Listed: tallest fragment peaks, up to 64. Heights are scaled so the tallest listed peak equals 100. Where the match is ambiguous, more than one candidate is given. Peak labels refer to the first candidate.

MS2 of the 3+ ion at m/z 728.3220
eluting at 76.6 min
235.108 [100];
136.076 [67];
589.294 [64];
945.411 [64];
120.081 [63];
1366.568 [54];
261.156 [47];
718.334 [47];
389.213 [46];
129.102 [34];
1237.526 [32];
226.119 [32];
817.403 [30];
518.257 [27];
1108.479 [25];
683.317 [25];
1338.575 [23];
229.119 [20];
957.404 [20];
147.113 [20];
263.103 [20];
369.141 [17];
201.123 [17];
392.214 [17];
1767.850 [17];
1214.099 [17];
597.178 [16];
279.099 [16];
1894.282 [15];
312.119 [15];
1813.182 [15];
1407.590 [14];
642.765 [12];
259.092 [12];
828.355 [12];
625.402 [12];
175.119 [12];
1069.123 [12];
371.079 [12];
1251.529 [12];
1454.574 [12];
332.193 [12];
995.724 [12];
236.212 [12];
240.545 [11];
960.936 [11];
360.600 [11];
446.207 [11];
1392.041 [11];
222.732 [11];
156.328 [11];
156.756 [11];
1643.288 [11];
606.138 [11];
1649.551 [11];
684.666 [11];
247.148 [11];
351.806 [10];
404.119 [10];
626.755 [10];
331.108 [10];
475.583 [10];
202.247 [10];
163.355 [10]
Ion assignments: {"y1 +K": 147.113, "y2 +N": 261.156, "y3 +A": 332.193, "y4 +G": 389.213, "y5 +E": 518.257, "y6 +A": 589.294, "y7 +E": 718.334, "y8 +V": 817.403, "y16^2": 960.936, "b2 +N[Deamidated]F": 263.103, "b7": 945.411, "b8 +Y": 1108.479, "b9 +E": 1237.526, "b10 +E": 1366.568, "y1-H2O": 129.102, "y14-NH3^2": 828.355, "a2": 235.108, "internal EV-CO": 201.123, "internal EV": 229.119, "internal EE": 259.092, "internal YD": 279.099, "immonium F": 120.081, "immonium Y": 136.076}
Peptide: N[Deamidated]FFTRYDYEEVEAEGANK
ID confidence: near certain
PTMs: deamidation on N1 | Error: -2.3 ppm | Matched intensity: 60% | Bond coverage: 12 of 17 | From protein: Phosphoglucomutase-1 (PGM1, P36871) | Residues: 423-440 | Observed mass: 2181.944 Da

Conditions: Species: Homo sapiens. Recorded for this sample: clinical group: histologically normal; time: fetal; material: heart; extract: basic reversed-phase peptide fractionation; method: basic reversed-phase fractionation, LTQ Orbitrap Elite; fraction: 24. Digest: trypsin. Fragmentation | HCD.